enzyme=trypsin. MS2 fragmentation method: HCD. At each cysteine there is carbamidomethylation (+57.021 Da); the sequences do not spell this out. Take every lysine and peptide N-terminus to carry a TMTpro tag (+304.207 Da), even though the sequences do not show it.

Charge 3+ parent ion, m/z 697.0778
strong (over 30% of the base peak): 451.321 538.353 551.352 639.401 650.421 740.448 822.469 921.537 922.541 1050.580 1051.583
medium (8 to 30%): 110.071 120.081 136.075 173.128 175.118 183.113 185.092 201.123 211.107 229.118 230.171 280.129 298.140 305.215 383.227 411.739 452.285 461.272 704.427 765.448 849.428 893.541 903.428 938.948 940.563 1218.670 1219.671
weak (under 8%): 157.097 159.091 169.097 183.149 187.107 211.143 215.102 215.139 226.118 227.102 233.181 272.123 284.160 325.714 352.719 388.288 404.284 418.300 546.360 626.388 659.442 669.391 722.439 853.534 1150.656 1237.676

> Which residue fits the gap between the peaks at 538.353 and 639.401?
The gap equals 101.048 and corresponds to threonine (T), which has a residue mass of 101.048.

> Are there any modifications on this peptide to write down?
No, none.

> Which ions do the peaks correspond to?
| m/z | ion |
|---|---|
| 451.32 | y1 |
| 538.35 | y2 |
| 639.40 | y3 |
| 740.45 | y4 |
| 853.53 | y5 |
| 940.56 | y6 |
| 452.29 | b1 |
| 551.35 | b2 |
| 650.42 | b3 |
| 765.45 | b4 |
| 822.47 | b5 |
| 921.54 | b6 |
| 1050.58 | b7 |
| 722.44 | y4-H2O |
| 1150.66 | y8-H2O |
| 1218.67 | b9-H2O |
| 893.54 | a6 |
| 157.10 | int GV |
| 169.10 | int VS-H2O |
| 173.13 | int SI-CO |
| 183.11 | int SI-H2O |
| 187.11 | int VS |
| 201.12 | int SI |
| 211.11 | int VE-H2O |
| 215.10 | int VD |
| 215.14 | int IT |
| 229.12 | int VE |
| 272.12 | int VDG |
| 120.08 | immonium F |
| 305.22 | intact tag |
| 922.54 | b6 iso1 |
| 1051.58 | b7 iso1 |

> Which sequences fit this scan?
FVVDGVEVSITTSK (good)